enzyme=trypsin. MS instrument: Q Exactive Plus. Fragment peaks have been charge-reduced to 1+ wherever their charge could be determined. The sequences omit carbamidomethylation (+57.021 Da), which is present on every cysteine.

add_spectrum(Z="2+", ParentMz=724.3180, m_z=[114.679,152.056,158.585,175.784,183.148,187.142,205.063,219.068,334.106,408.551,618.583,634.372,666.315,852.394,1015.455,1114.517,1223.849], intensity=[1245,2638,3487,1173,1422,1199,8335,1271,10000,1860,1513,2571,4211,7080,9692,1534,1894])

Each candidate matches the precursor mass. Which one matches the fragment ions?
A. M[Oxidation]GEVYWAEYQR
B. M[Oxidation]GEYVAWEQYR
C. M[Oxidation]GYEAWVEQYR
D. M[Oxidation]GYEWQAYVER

Final answer: A, M[Oxidation]GEVYWAEYQR.

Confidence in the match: confident
Peak identities:
| m/z | ion |
|---|---|
| 205.063 | b2 |
| 334.106 | b3 |
| 666.315 | y5 |
| 852.394 | y6 |
| 1015.455 | y7 |
| 1114.517 | y8 |